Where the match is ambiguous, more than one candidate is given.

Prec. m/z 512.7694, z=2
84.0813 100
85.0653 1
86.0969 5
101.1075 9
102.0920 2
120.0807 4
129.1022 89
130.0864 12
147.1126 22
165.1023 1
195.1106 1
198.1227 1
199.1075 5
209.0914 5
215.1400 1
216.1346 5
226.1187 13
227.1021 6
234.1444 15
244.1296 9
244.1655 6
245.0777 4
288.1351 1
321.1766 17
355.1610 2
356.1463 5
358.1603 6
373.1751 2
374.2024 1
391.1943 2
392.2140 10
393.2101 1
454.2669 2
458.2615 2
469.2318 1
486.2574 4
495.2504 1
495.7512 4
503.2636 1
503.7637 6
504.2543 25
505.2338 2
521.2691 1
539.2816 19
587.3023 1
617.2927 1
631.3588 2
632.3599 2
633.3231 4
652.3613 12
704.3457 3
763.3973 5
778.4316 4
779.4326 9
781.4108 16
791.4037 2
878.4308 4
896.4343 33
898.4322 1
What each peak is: 147.1126 = y1+ | 234.1444 = y2+ | 321.1766 = y3+ | 392.2140 = y4+ | 539.2816 = y5+ | 652.3613 = y6+ | 781.4108 = y7+ | 896.4343 = y8+ | 244.1296 = b2+ | 373.1751 = b3+ | 486.2574 = b4+ | 633.3231 = b5+ | 878.4308 = b8+ | 129.1022 = y1-H2O+ | 130.0864 = y1-NH3+ | 374.2024 = y4-H2O+ | 521.2691 = y5-H2O+ | 763.3973 = y7-H2O+ | 226.1187 = b2-H2O+ | 227.1021 = b2-NH3+ | 355.1610 = b3-H2O+ | 356.1463 = b3-NH3+ | 469.2318 = b4-NH3+ | 101.1075 = a1+ | 216.1346 = a2+ | 458.2615 = a4+ | 503.7637 = parent-H2O++ | 504.2543 = parent-NH3++ | 245.0777 = int. DE | 358.1603 = int. DEI | 84.0813 = imm K-NH3 | 86.0969 = imm L/I | 120.0807 = imm F
Possible peptides:
1) KDEIFASSK | firm, 99%
PTMs: none
Formula: C45H73N11O16
Measured neutral mass: 1023.524 Da
Stretches of unproven order: none

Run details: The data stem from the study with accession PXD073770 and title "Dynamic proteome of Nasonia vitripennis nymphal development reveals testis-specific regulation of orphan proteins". Sample species: Nasonia vitripennis. Proteomic profiling of heads, legs and testes of Nasonia vitripennis males across four successive pupal stages (white, red-eyed white, bicolor, black nymph), with a focus on testis differentiation. Each tissue and stage was sampled as three independent pools of 64 wasps. Peptides were generated by digestion with trypsin. The measurements were made on Q Exactive HF.